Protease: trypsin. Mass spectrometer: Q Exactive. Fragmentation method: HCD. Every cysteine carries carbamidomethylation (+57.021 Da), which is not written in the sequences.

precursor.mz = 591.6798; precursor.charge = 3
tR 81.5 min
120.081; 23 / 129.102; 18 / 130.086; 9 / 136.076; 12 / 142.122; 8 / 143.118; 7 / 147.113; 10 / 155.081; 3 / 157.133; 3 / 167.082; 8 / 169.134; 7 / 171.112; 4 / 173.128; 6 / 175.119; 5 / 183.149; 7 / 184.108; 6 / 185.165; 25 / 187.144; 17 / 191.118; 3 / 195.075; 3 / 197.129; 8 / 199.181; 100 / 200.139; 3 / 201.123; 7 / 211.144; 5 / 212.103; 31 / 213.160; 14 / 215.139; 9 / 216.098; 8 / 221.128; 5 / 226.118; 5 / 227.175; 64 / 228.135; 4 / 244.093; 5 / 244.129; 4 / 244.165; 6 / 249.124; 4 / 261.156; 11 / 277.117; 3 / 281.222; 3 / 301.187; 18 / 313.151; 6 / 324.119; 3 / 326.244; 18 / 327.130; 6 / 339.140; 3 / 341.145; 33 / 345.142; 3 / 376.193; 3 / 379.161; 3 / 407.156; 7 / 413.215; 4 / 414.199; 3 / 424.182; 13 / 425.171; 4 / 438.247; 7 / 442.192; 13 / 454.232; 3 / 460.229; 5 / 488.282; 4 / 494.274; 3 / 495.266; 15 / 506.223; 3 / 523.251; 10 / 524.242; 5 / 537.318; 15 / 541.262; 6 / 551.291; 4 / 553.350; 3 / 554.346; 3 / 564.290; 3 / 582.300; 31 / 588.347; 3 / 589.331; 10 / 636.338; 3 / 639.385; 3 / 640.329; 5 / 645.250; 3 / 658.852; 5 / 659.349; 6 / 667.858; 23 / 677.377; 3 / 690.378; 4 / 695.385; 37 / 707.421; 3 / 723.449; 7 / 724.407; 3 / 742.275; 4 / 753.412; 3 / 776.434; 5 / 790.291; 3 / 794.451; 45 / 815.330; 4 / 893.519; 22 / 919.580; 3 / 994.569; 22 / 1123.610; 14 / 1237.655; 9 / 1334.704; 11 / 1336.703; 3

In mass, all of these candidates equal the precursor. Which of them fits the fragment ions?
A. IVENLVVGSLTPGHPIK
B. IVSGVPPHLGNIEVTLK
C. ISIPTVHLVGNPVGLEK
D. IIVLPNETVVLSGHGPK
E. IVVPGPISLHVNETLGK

(D)

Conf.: 0.99
Fragment matches:
y(1) 147.113
y(2) 244.165
y(3) 301.187
y(4) 438.247
y(5) 495.266
y(6) 582.300
y(7) 695.385
y(8) 794.451
y(9) 893.519
y(10) 994.569
y(11) 1123.610
y(12) 1237.655
y(13) 1334.704
y(13)^2+ 667.858
b(2) 227.175
b(3) 326.244
y(1)-H2O 129.102
y(1)-NH3 130.086
y(6)-H2O 564.290
y(7)-H2O 677.377
y(8)-H2O 776.434
y(13)-H2O^2+ 658.852
y(13)-NH3^2+ 659.349
a(2) 199.181
internal GP 155.081
internal TV-CO 173.128
internal LP-CO 183.149
internal PN-CO 184.108
internal IV-CO 185.165
internal TV 201.123
internal LP 211.144
internal PN 212.103
internal IV 213.160
internal NE-CO 216.098
internal NE 244.093
internal NET-H2O 327.130
internal SGHG 339.140
internal PNE 341.145
internal NET 345.142
internal PNET 442.192
internal LPNE 454.232
internal PNETV 541.262
internal PNETVV 640.329